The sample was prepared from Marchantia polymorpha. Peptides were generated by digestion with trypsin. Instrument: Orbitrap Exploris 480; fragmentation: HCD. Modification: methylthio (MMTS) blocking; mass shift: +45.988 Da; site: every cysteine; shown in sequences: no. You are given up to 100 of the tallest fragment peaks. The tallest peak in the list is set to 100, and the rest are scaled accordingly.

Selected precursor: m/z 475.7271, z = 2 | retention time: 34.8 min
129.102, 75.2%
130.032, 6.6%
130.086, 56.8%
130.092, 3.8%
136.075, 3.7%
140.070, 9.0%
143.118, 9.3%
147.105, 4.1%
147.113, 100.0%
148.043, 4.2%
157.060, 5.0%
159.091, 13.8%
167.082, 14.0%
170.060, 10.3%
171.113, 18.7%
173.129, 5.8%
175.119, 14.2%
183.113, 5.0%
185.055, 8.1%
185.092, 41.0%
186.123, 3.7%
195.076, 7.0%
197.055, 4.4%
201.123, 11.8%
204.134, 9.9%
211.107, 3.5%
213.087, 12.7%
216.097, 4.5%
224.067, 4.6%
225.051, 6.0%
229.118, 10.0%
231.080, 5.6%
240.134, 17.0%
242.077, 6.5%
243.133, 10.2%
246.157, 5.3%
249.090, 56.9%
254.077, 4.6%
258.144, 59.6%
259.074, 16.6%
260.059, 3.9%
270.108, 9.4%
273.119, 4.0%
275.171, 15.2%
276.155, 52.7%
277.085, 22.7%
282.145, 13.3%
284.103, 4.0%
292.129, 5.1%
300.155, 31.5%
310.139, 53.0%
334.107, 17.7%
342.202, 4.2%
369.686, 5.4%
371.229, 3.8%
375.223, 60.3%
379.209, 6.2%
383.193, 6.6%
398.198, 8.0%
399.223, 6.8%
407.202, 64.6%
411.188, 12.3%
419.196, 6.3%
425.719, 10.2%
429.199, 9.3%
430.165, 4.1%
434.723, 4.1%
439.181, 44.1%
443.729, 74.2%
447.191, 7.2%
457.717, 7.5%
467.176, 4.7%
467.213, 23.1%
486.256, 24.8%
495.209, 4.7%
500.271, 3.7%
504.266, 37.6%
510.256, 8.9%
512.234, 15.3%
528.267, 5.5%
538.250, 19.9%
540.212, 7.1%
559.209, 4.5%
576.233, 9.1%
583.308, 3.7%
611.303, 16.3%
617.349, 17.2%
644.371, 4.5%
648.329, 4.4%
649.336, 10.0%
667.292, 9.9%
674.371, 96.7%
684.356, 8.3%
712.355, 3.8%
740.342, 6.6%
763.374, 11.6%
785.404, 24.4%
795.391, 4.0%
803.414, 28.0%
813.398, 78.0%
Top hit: M(ox)EGLEVEK
Conf.: 99%
Other candidates: -
Mass error: -3.2 ppm
Share of listed intensity explained: 61%
Neutral mass: 949.440 Da
Order taken from the database: none
Assignments:
mz,ion
129.102,y1-H2O
130.086,y1-NH3
143.118,GL-CO internal
147.113,y1
171.113,GL internal
201.123,EV-CO internal
211.107,EV-H2O internal
213.087,b2-CH4SO
229.118,EV internal
243.133,LE internal
249.090,a2
258.144,y2-H2O
259.074,b2-H2O
270.108,b3-CH4SO
276.155,y2
277.085,b2
282.145,EGL-H2O internal
300.155,EGL internal
334.107,b3
342.202,LEV internal
375.223,y3
383.193,b4-CH4SO
399.223,GLEV internal
419.196,a4
429.199,EGLE internal
443.729,prec-CH4SO 2+
447.191,b4
467.213,prec-NH3 2+
486.256,y4-H2O
504.266,y4
512.234,b5-CH4SO
576.233,b5
611.303,b6-CH4SO
617.349,y5
674.371,y6
740.342,b7-CH4SO
785.404,y7-H2O
803.414,y7